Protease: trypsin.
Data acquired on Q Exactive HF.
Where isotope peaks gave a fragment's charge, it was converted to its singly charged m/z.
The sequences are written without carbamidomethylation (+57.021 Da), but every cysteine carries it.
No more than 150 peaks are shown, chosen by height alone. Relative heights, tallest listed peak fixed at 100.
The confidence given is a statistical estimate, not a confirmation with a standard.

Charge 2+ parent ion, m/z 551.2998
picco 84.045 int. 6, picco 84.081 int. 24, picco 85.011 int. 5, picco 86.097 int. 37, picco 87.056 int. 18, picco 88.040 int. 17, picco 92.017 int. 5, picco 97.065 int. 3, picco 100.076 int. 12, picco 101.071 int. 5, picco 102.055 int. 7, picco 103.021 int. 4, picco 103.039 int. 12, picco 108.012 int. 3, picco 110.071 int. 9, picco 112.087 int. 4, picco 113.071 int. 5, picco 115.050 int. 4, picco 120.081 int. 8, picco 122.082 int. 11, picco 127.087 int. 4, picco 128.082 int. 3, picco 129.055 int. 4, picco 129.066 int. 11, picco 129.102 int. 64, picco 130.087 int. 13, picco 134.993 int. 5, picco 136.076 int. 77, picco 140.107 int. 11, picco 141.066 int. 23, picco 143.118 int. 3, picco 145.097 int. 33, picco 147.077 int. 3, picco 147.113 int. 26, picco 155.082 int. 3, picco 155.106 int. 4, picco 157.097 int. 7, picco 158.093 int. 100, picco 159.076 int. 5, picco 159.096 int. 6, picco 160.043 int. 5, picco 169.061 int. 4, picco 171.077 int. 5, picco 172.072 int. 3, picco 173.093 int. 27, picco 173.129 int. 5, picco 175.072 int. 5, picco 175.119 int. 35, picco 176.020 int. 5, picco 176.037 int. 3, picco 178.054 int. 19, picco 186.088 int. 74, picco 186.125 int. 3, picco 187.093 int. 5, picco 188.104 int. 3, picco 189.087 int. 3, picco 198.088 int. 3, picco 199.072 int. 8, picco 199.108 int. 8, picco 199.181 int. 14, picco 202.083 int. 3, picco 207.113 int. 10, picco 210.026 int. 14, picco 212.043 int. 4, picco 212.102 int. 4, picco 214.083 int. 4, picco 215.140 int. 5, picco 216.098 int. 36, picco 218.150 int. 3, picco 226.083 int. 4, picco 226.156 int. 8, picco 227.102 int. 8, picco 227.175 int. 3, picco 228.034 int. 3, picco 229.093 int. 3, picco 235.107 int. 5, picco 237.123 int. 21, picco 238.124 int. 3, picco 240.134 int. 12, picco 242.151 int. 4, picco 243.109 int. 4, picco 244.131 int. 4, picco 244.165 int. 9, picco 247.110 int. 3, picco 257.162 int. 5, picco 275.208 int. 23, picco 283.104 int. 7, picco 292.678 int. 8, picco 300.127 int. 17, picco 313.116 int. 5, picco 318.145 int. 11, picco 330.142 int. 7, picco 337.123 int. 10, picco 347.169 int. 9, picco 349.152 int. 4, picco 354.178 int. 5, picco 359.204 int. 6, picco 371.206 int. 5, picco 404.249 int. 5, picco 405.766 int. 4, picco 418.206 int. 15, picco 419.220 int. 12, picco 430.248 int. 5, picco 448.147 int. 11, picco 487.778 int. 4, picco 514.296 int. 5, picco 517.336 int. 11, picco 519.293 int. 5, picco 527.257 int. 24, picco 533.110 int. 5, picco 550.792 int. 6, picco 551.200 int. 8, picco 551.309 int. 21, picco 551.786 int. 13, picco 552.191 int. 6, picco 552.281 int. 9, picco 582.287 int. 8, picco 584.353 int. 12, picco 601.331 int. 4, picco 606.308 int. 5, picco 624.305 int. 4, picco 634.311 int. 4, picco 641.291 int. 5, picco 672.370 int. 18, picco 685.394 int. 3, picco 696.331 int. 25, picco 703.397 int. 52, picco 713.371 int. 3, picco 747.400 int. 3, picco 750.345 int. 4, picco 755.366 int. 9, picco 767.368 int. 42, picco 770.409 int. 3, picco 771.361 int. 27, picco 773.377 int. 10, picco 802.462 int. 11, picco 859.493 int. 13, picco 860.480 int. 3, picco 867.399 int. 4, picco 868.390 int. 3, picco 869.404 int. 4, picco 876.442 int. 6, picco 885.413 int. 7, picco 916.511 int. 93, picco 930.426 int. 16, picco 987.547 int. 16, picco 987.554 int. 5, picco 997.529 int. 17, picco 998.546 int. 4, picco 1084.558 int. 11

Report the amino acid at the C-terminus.
Lysine [K].

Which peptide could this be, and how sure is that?
#1 NAGGVGELEKK 99%

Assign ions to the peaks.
[(158.093, "a2"), (916.511, "y9"), (186.088, "b2"), (129.102, "y1-H2O"), (703.397, "y6"), (86.097, "imm(L/I)"), (147.113, "y1"), (84.081, "imm(K-NH3)"), (275.208, "y2"), (87.056, "a1"), (300.127, "b4"), (987.547, "y10"), (859.493, "y8"), (130.087, "y1-NH3"), (517.336, "y4"), (802.462, "y7"), (102.055, "imm(E)"), (283.104, "b4-NH3"), (84.045, "imm(E-H2O)"), (159.096, "a2+i"), (187.093, "b2+i"), (404.249, "y3"), (430.248, "y8(2+)"), (226.083, "b3-NH3"), (243.109, "b3"), (169.061, "b2-NH3"), (685.394, "y6-H2O")]

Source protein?
V-type proton ATPase subunit G (VMA10, P48836, Saccharomyces cerevisiae), residues 61 to 71.

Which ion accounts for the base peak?
m/z: 158.093 | Ion: a2 | Description: the first 2 residues (NA), charge 1+, minus CO